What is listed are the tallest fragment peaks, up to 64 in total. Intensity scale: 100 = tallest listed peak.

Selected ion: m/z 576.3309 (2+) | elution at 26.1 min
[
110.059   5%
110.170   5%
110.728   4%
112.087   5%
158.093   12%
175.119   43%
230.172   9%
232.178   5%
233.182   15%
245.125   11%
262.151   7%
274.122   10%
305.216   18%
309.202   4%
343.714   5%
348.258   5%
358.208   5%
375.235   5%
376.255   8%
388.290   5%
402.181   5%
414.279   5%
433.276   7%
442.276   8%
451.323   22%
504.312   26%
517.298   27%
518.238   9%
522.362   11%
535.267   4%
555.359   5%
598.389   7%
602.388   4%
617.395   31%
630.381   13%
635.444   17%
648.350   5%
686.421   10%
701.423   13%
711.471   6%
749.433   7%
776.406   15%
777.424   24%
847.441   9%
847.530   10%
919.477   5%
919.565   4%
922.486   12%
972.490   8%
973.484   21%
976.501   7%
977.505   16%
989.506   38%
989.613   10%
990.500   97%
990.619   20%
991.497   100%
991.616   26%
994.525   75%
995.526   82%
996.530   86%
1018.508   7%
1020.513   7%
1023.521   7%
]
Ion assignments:
  175.119 y1 +R
  262.151 y2 +S
  375.235 y3 +L
  535.267 y4 +C(+57.02)
  648.350 y5 +L
  776.406 y7 +GA
  376.255 b1 +(+304.21)-A
  433.276 b2 +G
  504.312 b3 +A
  617.395 b4 +L
  777.424 b5 +C(+57.02)
  158.093 y1-NH3
  245.125 y2-NH3
  358.208 y3-NH3
  518.238 y4-NH3
  348.258 a1
  749.433 a5
  112.087 R-NH3 immonium
  305.216 whole tag
Best candidate: (+304.21)-AGALC(+57.02)LSR
How sure: 99%
Modified residues: a TMTpro tag on the N-terminus and carbamidomethylation on C5 | Elemental formula: C42[13C]7H87N13[15N]2O14S | Mass error: +1.7 ppm | Matched intensity: 22% | Protein: Alpha-2-macroglobulin (A2M, Q7SIH1) | Precursor neutral mass: 1150.647 Da | Order not shown by the fragments: none

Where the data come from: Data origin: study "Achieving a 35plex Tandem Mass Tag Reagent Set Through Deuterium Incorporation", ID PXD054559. Sampled organism(s): Homo sapiens. Recorded for this sample: material: cells. Proteolysis: trypsin. How were the ions fragmented? By HCD.